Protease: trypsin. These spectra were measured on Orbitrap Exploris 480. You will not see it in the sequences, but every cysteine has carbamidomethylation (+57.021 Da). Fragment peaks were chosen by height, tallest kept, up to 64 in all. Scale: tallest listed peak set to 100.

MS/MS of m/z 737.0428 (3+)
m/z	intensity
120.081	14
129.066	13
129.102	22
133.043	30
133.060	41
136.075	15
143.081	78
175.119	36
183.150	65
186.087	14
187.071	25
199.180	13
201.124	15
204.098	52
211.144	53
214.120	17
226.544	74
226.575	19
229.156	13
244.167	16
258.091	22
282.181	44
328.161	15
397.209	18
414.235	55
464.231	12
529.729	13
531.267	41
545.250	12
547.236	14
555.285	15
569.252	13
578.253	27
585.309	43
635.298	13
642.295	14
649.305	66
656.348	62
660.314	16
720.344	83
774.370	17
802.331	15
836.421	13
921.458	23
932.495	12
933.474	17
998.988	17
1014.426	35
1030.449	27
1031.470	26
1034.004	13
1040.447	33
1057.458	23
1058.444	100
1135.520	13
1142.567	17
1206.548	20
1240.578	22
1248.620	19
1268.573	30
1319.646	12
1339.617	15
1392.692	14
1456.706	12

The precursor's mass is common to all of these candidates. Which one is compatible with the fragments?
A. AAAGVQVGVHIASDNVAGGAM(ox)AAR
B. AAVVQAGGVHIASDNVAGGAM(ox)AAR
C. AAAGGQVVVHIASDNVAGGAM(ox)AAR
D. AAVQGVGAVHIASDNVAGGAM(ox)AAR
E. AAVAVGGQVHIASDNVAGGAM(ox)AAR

C - AAAGGQVVVHIASDNVAGGAM(ox)AAR.

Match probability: 99%
Labelled peaks: b_2 (143.081); y_1 (175.119); int(AGG) (186.087); b_3 (214.120); b_5 (328.161); y_4 (464.231); b_7 (555.285); y_7-64 (585.309); y_7 (649.305); y_8-64 (656.348); y_14^2+ (660.314); y_8 (720.344); y_19-18^2+ (932.495); y_10 (933.474); y_11-17 (1031.470); y_22^2+ (1034.004); y_12 (1135.520); y_13 (1206.548); y_14 (1319.646); y_15-64 (1392.692); y_15 (1456.706)